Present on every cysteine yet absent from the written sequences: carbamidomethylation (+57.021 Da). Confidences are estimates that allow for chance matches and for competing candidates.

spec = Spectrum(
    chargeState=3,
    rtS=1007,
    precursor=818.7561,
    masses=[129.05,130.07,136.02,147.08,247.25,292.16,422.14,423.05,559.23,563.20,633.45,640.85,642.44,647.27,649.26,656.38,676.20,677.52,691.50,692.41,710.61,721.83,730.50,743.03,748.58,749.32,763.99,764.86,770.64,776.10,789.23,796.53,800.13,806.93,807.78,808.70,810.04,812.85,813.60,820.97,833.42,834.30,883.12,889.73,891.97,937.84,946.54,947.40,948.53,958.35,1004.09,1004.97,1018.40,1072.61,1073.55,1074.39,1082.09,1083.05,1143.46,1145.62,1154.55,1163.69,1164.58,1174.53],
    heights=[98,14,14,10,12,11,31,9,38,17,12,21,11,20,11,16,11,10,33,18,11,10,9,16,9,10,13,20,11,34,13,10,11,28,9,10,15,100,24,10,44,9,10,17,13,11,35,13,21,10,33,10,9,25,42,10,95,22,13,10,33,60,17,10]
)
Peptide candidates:
1) KYGVDLIHFTHANNTAIHSSTK (confidence 99%)
Calculated monoisotopic mass: 2453.2452 Da; Error: +0.5 ppm; Matched intensity: 70%; Protein match: WD repeat-containing protein 82 (Wdr82, Q9VLN1); Location: 65-86; Species: Drosophila melanogaster
What each peak is: 812.85 = prec-18(3+) | 129.05 = y1-18 | 1082.09 = y20(2+) | 1163.69 = y21(2+) | 833.42 = y15(2+) | 1073.55 = b9 | 559.23 = y5 | 946.54 = y17(2+) | 776.10 = y21(3+) | 691.50 = y13(2+) | 1004.09 = y18(2+) | 1154.55 = b21(2+) | 422.14 = y4 | 1072.61 = y10 | 948.53 = b17(2+) | 640.85 = y12(2+) | 764.86 = y14(2+) | 647.27 = b11-18(2+) | 563.20 = b5 | 656.38 = b11(2+) | 136.02 = immonium Y | 891.97 = b16(2+) | 1143.46 = y11 | 292.16 = b2 | 676.20 = b6 | 1145.62 = b21-18(2+) | 958.35 = y9 | 749.32 = b13(2+) | 1074.39 = b9 13C | 883.12 = b16-18(2+) | 1174.53 = b10 | 147.08 = y1 | 423.05 = y4 13C

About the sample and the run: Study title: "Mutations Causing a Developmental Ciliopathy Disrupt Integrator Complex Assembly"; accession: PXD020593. Species in the dataset: Drosophila melanogaster and Homo sapiens. Conditions of this sample: strain: S2. The protease used was trypsin. Which instrument? Orbitrap Fusion. Fragment tolerance: 0.5 m/z.